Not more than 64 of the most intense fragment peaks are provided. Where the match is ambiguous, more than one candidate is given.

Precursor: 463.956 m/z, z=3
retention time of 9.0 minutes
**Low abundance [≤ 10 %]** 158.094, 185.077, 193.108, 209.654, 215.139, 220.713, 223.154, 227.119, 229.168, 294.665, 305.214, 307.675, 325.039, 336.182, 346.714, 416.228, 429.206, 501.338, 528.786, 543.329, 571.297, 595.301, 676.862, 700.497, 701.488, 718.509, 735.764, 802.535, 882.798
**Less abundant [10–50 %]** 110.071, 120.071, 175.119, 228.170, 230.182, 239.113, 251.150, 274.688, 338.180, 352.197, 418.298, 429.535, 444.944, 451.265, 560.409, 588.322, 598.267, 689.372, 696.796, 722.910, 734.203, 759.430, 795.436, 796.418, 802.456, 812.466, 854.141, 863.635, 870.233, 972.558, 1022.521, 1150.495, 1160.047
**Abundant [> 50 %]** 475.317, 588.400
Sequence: (tmtpro)-LGILTHLYR
Est. probability: 0.99
Formula: C59[13C]7H109N15[15N]2O15 | Calculated monoisotopic mass: 1388.8465 Da | Explained intensity: 52% | Bonds covered: 8 of 8 | Observed mass: 1388.846 Da | Order not shown by the fragments: none
Peaks accounted for:
110.071: Imm-H
158.094: y1-NH3
175.119: y1
215.139: internal LT
223.154: internal HL-CO
239.113: internal TH
251.150: internal HL
294.665: y4^2
305.214: intact tag
336.182: y5-H2O^2
338.180: y2
352.197: internal LTH
418.298: b1
451.265: y3
475.317: b2
560.409: a3
571.297: y4-NH3
588.322: y4
588.400: b3
689.372: y5
701.488: b4
802.456: y6
802.535: b5
972.558: y8

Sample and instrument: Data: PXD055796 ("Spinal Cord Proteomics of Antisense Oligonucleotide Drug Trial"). Species: Homo sapiens. Conditions of this sample: run type: fraction series; material: spinal cord tissue; extract: high-pH reversed-phase peptide fraction; fraction: 54. Enzymatic digestion was performed using trypsin. MS2 spectra: HCD, acquired on Orbitrap Astral.